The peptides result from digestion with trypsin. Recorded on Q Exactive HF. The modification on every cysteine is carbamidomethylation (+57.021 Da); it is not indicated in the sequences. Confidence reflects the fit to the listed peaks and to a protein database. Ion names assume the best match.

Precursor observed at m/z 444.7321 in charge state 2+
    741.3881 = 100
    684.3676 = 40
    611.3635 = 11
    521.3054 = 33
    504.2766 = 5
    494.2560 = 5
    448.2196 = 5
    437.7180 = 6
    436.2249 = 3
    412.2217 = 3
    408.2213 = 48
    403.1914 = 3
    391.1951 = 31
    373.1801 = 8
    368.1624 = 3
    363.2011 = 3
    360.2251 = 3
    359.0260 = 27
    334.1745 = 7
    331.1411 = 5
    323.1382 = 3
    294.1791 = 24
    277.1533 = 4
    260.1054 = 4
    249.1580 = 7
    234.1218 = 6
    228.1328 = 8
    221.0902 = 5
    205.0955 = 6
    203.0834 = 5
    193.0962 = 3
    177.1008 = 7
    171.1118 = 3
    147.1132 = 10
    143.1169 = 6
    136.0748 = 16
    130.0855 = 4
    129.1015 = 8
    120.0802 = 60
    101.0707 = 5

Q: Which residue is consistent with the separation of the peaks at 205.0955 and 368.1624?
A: With a residue mass of 163.0633, tyrosine (Y) matches the gap of 163.0669.

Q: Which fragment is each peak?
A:
147.1132,y1
294.1791,y2
408.2213,y3
521.3054,y4
684.3676,y5
741.3881,y6
205.0955,b2
368.1624,b3
129.1015,y1-H2O
130.0855,y1-NH3
277.1533,y2-NH3
391.1951,y3-NH3
504.2766,y4-NH3
334.1745,y5-NH3²⁺
177.1008,a2
193.0962,GY-CO internal
221.0902,GY internal
228.1328,IN internal
448.2196,GYIN internal
120.0802,Imm-F
136.0748,Imm-Y

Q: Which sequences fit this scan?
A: FGYINFK, probability 99%